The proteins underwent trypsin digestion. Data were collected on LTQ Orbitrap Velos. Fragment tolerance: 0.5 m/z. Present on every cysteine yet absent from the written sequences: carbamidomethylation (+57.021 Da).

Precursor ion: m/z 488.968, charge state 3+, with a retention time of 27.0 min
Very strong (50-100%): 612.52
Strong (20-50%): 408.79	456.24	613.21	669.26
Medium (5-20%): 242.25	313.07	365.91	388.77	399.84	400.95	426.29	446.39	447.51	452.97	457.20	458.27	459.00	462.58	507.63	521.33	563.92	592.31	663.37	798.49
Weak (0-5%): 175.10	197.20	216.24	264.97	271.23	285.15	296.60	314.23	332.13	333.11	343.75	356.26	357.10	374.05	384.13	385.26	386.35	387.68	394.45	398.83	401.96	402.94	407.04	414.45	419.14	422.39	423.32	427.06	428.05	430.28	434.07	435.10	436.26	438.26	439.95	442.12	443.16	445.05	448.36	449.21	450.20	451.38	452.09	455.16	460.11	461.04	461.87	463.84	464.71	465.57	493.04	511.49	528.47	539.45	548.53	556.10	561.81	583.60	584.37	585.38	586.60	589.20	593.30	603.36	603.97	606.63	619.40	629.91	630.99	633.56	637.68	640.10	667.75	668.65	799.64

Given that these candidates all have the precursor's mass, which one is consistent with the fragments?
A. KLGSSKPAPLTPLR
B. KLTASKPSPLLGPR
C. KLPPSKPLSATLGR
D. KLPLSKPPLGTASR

D.

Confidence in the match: 0.99
Ion assignments: y1 = 175.10; b2 = 242.25; y8²⁺ = 399.84; y12³⁺ = 408.79; y13³⁺ = 446.39; b5 = 539.45; y12²⁺ = 612.52; y13²⁺ = 669.26; y8 = 798.49; y8 isotope = 799.64